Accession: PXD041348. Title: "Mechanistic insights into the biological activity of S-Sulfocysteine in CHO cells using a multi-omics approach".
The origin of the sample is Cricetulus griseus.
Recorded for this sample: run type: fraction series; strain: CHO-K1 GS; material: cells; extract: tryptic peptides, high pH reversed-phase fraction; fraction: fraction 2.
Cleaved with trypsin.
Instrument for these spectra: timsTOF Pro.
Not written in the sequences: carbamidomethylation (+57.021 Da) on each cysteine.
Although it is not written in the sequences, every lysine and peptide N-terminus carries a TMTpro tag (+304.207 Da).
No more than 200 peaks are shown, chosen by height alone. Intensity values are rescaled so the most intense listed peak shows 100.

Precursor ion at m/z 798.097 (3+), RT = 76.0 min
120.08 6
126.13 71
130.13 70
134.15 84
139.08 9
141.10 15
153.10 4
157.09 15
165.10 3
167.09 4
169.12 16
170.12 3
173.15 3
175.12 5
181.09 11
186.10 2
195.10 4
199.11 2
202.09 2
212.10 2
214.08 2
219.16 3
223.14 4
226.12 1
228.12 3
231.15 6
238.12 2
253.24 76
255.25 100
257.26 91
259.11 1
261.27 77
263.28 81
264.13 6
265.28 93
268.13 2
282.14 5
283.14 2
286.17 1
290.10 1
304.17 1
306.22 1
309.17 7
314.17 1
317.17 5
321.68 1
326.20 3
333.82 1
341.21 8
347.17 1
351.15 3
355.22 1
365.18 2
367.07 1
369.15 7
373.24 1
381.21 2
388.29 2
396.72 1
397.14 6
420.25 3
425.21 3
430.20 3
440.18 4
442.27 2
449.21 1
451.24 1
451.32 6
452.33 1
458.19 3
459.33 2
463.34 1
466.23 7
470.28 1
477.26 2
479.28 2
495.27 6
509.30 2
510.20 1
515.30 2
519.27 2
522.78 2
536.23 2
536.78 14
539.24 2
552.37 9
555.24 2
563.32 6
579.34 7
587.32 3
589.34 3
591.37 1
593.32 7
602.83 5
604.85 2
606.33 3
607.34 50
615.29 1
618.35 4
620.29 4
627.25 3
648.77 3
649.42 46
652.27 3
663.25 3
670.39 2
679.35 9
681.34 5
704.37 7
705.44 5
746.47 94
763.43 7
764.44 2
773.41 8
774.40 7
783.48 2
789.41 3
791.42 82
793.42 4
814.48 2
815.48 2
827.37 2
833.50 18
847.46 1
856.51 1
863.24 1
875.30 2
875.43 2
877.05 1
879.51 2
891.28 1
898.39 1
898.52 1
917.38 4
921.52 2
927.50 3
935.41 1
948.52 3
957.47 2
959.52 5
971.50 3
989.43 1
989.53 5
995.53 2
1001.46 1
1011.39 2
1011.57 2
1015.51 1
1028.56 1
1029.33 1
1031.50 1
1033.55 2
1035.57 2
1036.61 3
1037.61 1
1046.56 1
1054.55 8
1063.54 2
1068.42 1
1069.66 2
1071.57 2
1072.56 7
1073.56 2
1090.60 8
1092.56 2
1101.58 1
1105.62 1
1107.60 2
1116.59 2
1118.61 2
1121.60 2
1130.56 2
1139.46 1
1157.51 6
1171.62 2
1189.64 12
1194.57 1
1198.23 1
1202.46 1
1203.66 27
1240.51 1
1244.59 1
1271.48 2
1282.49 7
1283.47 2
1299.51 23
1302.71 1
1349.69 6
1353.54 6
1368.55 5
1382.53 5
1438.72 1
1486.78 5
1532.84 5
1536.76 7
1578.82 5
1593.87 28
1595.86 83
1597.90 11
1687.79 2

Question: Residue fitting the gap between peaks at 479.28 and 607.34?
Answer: The step is 128.06; glutamine (Q) has residue mass 128.06 and matches it.

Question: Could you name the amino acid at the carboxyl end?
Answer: K, lysine.

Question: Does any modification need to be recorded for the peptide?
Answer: No, none.

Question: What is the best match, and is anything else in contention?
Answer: SSQPSPTTVPASDSPPTK, almost certain, 99%

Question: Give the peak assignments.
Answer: 451.32 (y1 +K); 552.37 (y2 +T); 649.42 (y3 +P); 746.47 (y4 +P); 833.50 (y5 +S); 948.52 (y6 +D); 1035.57 (y7 +S); 1203.66 (y9 +PA); 1302.71 (y10 +V); 479.28 (b2 +SS); 607.34 (b3 +Q); 791.42 (b5 +PS); 989.53 (b7 +PT); 1189.64 (b9 +TV); 593.32 (y9-H2O++); 773.41 (b5-H2O); 774.40 (b5-NH3); 971.50 (b7-H2O); 1072.56 (b8-H2O); 1171.62 (b9-H2O); 579.34 (a3); 763.43 (a5); 282.14 (internal PSP); 458.19 (internal PASDS); 555.24 (internal PASDSP); 126.13 (reporter); 130.13 (reporter); 134.15 (reporter); 1073.56 (b8-H2O iso1)